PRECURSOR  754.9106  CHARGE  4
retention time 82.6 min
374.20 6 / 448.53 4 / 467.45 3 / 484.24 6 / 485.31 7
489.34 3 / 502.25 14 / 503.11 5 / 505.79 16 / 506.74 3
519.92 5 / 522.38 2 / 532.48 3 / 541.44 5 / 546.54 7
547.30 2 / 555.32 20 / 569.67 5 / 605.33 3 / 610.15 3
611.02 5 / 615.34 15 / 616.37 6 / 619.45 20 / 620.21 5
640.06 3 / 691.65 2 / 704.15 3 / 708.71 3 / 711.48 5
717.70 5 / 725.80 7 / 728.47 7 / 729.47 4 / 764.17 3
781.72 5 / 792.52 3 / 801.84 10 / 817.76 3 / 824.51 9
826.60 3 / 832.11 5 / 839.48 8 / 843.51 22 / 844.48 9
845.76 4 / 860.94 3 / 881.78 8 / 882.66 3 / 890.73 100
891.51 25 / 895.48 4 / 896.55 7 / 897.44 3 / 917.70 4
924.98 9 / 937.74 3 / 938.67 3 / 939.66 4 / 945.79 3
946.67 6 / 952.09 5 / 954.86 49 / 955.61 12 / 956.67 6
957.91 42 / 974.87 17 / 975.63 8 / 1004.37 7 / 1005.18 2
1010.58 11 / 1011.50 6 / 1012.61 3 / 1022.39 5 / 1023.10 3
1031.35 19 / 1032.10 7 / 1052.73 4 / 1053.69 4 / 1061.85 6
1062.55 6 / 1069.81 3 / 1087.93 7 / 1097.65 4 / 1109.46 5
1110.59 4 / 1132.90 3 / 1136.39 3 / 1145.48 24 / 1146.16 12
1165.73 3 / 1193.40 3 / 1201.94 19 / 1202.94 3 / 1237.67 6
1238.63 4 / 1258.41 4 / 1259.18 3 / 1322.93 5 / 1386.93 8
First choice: AHVTLGC[+71.0371]AADVQPVQTGLDLLDILQQVK, moderate
Measured neutral mass: 3015.613 Da
What each peak is:
y16^2: 890.73
y17^2: 954.86
b22^2: 1145.48
y7: 843.51
b12^2: 619.45
b11^2: 555.32
b23^2: 1201.94
b20^2: 1031.35
b19^2: 974.87
b10^2: 505.79
y5: 615.34
y4: 502.25
b10: 1010.58
y7 iso1: 844.48
b8: 824.51
b12: 1237.67
y3: 374.20
y5 iso1: 616.37
b10 iso1: 1011.50
y4 iso1: 503.11
b11: 1109.46
b11 iso1: 1110.59
b9: 895.48
b12 iso1: 1238.63
y9: 1069.81
b5: 522.38

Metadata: The study's record names Mus musculus and Rattus norvegicus. Conditions of this sample: material: brain membrane fraction; treatment: affinity purification with anti-NRX1-3; method: Orbitrap Elite, CID top10. Protease: trypsin. Peptide fragmentation: CID. Fragment m/z values are accurate only to about 0.5.